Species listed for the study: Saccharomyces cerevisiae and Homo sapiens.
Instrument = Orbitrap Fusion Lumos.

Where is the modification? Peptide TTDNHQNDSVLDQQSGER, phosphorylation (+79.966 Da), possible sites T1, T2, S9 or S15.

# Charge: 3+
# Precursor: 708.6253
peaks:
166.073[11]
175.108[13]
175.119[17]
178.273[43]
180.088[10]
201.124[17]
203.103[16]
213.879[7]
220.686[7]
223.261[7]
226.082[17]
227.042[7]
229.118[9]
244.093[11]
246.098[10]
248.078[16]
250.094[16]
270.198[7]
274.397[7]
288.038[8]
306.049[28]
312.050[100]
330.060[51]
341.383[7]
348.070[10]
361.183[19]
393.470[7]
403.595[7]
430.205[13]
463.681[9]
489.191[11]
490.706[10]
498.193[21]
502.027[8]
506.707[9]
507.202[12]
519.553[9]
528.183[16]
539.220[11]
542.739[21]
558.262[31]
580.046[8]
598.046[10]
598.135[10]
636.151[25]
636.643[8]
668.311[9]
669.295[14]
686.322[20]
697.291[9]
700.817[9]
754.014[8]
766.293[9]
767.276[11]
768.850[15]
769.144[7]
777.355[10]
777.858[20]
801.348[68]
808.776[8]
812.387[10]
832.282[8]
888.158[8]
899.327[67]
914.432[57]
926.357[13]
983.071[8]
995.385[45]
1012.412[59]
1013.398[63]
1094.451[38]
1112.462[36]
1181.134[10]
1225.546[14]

The evidence from y7+ at 899.327, y8+ at 1012.412 and b9+ at 1013.398 fits S15 and not S9. Ion(s) y7+ at 899.327, y8+ at 1012.412 and b9+ at 1013.398: match for S15, no match for T2. The evidence from y7+ at 899.327, y8+ at 1012.412 and b9+ at 1013.398 fits S15 and not T1. The answer is S15, corresponding to TTDNHQNDSVLDQQS(+79.97)GER.

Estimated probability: 99%
Fragment ions: 175.11 a2+, 175.12 y1+, 201.12 int. LD-CO, 203.10 b2+, 229.12 int. LD, 244.09 int. DQ, 361.18 y3+, 430.21 y4-H3PO4+, 463.68 b8++, 498.19 b9-H2O++, 506.71 y8++, 507.20 b9++, 528.18 y4+, 558.26 y5-H3PO4+, 669.30 a6+, 686.32 y6-H3PO4+, 697.29 b6+, 766.29 y6-H2O+, 767.28 y6-NH3+, 801.35 y7-H3PO4+, 899.33 y7+, 914.43 y8-H3PO4+, 926.36 b8+, 995.39 b9-H2O+, 1012.41 y8+, 1013.40 b9+, 1094.45 b10-H2O+, 1112.46 b10+, 1225.55 b11+